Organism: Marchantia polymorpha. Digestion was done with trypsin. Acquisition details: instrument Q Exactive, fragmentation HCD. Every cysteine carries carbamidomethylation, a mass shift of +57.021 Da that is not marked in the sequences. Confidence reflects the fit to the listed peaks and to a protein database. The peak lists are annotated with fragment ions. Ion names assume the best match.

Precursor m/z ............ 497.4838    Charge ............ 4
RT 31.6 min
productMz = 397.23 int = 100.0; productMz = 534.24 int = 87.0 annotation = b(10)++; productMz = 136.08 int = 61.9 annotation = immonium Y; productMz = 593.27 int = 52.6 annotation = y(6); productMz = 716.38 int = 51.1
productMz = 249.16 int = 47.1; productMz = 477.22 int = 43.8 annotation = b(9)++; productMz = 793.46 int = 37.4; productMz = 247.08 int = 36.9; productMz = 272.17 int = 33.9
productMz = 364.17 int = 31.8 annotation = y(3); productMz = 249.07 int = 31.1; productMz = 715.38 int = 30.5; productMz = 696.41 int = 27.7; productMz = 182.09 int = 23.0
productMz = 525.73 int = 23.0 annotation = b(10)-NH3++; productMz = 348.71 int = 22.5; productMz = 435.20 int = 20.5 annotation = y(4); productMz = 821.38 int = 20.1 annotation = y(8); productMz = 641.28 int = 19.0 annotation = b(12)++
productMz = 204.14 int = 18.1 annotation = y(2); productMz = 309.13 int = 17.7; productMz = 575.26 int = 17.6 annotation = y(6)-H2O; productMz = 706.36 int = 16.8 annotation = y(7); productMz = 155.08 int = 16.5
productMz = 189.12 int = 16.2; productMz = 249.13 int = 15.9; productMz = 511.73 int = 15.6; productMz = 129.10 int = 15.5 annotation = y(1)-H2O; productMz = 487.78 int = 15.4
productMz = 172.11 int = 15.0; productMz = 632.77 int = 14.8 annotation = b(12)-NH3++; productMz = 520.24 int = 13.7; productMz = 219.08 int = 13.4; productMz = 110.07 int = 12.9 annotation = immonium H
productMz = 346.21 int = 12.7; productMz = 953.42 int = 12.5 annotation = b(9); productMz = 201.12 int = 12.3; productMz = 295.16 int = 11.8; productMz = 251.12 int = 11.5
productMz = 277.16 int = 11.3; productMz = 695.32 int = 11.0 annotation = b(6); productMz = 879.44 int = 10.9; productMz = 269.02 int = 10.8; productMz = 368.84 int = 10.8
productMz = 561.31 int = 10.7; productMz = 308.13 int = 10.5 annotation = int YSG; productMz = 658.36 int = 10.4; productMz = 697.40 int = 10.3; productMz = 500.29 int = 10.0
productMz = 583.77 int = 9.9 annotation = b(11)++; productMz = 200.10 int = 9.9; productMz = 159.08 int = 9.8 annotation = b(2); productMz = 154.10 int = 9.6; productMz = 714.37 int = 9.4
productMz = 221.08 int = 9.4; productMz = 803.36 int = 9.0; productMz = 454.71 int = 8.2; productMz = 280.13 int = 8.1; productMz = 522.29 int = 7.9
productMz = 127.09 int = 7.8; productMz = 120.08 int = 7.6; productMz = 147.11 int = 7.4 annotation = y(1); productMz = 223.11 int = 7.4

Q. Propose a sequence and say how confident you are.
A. TGVHHYSGNNVDLGTACGK (secure)

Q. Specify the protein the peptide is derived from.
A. Ribosomal protein eL8/eL30/eS12/Gadd45 domain-containing protein (AXG93_2528s2050, A0A176WNZ1), residues 69 to 87.

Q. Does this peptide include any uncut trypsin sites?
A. It has none.

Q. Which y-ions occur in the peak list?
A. y1, y2, y3, y4, y6, y7 and y8.

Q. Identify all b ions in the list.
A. b2, b6, b9, b10, b11 and b12.